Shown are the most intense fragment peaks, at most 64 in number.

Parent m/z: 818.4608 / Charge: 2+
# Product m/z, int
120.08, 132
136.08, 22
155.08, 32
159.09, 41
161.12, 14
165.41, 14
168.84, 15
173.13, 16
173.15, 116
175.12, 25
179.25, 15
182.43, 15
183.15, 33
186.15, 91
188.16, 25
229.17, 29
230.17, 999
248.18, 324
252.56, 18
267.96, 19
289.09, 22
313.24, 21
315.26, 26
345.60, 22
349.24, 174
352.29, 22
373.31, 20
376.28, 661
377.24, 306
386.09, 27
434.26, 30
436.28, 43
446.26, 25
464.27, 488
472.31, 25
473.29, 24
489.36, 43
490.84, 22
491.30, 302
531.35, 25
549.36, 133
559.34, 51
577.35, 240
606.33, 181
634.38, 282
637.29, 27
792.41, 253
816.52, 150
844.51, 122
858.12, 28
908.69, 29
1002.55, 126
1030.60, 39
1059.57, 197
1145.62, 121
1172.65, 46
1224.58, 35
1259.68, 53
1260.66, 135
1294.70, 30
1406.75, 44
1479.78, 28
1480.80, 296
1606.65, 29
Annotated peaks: 376.28 [y1 +K[+229.1629]]; 491.30 [y2 +D]; 606.33 [y3 +D]; 792.41 [y4 +W]; 1002.55 [y6 +PI]; 1059.57 [y7 +G]; 1172.65 [y8 +L]; 1259.68 [y9 +S]; 377.24 [b1 +[+229.1629]-F]; 464.27 [b2 +S]; 577.35 [b3 +L]; 634.38 [b4 +G]; 844.51 [b6 +PI]; 1030.60 [b7 +W]; 1145.62 [b8 +D]; 1260.66 [b9 +D]; 473.29 [y2-18]; 446.26 [b2-18]; 559.34 [b3-18]; 349.24 [a1]; 436.28 [a2]; 549.36 [a3]; 816.52 [a6]; 155.08 [int GP]; 120.08 [Imm-F]; 159.09 [Imm-W]; 230.17 [intact tag]
Top hit: [+229.1629]-FSLGPIWDDK[+229.1629]
Probability: 99%
Alternatives: n/a
Modifications: a TMT 6/10/11-plex tag on the N-terminus and a TMT 6/10/11-plex tag on K10; Molecular formula: C72[13C]8H120N14[15N]2O20; Source protein: Collagen alpha-6(VI) chain (COL6A6, A6NMZ7); Position in protein: 2118-2127; Protein's organism: Homo sapiens; Precursor neutral mass: 1634.907 Da; Termini: one end was not made by the enzyme

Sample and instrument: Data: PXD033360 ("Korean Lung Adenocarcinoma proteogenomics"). The sample was sourced from Homo sapiens. Conditions of this sample: material: lung tissue; clinical group: never-smoker lung adenocarcinoma without EGFR or ALK alteration; extract: tryptic peptides, high-pH reversed-phase fraction, global proteome; fraction: 12. For digestion, trypsin was used. Which instrument and fragmentation? Q Exactive and HCD.